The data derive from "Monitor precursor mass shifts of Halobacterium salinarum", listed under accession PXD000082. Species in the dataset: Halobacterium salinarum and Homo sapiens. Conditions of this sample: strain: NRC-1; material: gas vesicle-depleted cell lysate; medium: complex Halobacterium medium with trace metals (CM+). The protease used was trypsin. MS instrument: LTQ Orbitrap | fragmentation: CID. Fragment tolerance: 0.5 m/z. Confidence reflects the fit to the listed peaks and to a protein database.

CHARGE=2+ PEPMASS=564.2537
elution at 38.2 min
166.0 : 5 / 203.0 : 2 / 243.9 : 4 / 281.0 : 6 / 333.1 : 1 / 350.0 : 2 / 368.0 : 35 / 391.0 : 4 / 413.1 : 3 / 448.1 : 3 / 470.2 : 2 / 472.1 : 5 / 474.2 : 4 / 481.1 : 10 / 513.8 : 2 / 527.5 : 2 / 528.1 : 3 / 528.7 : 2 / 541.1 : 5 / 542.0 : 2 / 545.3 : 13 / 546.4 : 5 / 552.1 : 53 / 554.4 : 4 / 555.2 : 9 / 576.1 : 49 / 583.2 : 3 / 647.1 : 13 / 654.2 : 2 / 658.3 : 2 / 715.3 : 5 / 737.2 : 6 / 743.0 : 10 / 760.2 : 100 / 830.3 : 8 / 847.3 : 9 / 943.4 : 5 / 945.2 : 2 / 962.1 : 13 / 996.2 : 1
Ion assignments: y1 at 166.0 | b2 at 243.9 | y2 at 281.0 | y3-H2O at 350.0 | y3 at 368.0 | b3 at 391.0 | b4 at 448.1 | y4 at 481.1 | y5 at 552.1 | parent-H2O²⁺ at 555.2 | b5 at 576.1 | b6 at 647.1 | y7 at 737.2 | b7 at 760.2 | b8-NH3 at 830.3 | b8 at 847.3 | b9-NH3 at 945.2 | b9 at 962.1
Suggested sequence: DQFGQAISDF
Confidence: almost certain, 99%
Calculated monoisotopic mass: 1126.4931 Da
Mass error: -0.2 ppm
Intensity explained: 80%
Backbone bonds with an ion: 8 of 9
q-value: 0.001
Protein: Acyl-CoA dehydrogenase (acd4, Q9HRI6)
Position in protein: 287-296
Organism: Halobacterium salinarum
Neutral mass: 1126.493 Da
Peptide ends: one end was not made by the enzyme